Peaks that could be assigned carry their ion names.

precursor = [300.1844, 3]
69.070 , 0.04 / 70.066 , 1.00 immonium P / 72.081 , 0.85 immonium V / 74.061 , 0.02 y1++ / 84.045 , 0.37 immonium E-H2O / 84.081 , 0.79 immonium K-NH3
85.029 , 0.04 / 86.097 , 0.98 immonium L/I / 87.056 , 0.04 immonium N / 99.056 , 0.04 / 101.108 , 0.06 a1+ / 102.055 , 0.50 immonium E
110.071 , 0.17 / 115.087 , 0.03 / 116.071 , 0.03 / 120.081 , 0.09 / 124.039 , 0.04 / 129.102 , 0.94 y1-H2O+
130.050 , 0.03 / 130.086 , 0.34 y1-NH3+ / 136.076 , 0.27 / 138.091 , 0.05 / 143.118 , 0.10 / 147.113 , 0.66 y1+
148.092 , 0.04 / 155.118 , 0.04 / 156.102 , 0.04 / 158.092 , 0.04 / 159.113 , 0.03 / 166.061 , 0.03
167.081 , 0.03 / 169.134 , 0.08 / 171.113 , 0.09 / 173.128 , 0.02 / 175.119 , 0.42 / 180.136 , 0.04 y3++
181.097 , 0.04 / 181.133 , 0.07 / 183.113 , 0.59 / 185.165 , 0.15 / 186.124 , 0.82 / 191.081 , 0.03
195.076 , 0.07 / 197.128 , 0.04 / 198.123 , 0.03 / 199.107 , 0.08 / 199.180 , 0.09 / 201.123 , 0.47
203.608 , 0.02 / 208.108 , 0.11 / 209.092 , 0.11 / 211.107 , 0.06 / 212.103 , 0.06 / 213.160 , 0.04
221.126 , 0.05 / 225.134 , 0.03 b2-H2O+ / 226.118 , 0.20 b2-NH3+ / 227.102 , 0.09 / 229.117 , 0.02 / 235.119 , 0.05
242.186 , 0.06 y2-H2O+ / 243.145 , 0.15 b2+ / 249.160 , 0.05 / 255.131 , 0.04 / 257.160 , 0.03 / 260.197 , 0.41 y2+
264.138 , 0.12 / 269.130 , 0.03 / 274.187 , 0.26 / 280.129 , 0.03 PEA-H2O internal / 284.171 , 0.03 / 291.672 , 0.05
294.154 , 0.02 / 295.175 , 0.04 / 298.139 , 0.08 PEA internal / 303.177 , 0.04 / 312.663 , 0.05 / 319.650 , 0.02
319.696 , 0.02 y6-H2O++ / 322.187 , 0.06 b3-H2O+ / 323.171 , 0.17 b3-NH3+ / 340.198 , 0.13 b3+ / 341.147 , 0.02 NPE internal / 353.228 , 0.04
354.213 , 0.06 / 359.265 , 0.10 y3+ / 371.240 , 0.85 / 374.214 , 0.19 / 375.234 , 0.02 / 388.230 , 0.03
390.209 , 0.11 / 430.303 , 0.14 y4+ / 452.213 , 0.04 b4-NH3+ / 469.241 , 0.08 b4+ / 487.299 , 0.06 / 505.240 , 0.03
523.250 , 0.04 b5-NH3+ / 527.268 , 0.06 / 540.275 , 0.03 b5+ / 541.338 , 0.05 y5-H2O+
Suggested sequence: KNPEAVIK (prob. 0.99)
Formula: C40H71N11O12
Monoisotopic mass: 897.5284 Da
Explained intensity: 54%
Bond coverage: 6 of 7
Order not fixed by the main ion series: K1-N2

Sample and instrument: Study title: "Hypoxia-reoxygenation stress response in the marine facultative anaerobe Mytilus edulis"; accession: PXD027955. The sample originates from Mytilus edulis. Recorded for this sample: material: digestive gland mitochondria; extract: phosphoprotein enrichment; treatment: hypoxia-reoxygenation (10 min anoxia, 15 min reoxygenation). Protease: trypsin. What were the spectra measured on? Q Exactive.